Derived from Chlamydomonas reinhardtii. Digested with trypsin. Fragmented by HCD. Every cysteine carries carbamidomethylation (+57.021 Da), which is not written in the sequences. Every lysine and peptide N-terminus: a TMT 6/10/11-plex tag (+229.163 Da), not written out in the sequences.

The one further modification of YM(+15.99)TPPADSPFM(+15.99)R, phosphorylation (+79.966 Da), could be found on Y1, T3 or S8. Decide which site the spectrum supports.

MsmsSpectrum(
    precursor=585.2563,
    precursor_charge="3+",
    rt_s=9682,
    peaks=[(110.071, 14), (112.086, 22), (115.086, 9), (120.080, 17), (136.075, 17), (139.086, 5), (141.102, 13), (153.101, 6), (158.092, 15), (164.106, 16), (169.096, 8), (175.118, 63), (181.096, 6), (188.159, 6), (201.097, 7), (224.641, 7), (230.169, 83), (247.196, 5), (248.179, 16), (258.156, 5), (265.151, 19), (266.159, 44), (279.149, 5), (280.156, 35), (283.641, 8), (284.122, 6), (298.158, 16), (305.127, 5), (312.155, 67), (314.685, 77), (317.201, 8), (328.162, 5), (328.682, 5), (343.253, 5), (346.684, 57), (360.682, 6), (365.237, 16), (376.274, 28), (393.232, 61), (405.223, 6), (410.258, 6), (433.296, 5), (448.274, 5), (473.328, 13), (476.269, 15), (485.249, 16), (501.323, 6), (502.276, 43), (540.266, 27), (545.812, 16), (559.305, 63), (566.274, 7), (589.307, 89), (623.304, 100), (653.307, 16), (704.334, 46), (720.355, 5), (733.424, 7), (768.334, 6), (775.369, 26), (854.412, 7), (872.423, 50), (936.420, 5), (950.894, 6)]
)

The evidence from b1+ at 393.232 and b2+ at 540.266 fits T3 and not Y1. Ion(s) y5+ at 653.307, y6+ at 768.334 and y8+ at 936.420: match for T3, no match for S8. The modification is on T3: YM(+15.99)T(+79.97)PPADSPFM(+15.99)R.

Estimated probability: 0.99
Fragment ions:
* 175.118 = y1+
* 566.274 = y4+
* 283.641 = y4++
* 653.307 = y5+
* 768.334 = y6+
* 936.420 = y8+
* 393.232 = b1+
* 540.266 = b2+
* 158.092 = y1-NH3+
* 258.156 = y2-CH4SO+
* 305.127 = y2-NH3+
* 405.223 = y3-CH4SO+
* 502.276 = y4-CH4SO+
* 589.307 = y5-CH4SO+
* 704.334 = y6-CH4SO+
* 775.369 = y7-CH4SO+
* 872.423 = y8-CH4SO+
* 476.269 = b2-CH4SO+
* 623.304 = b3-H3PO4+
* 720.355 = b4-H3PO4+
* 365.237 = a1+
* 284.122 = int. PAD
* 112.086 = R-NH3 immonium
* 120.080 = F immonium
* 136.075 = Y immonium
* 230.169 = intact tag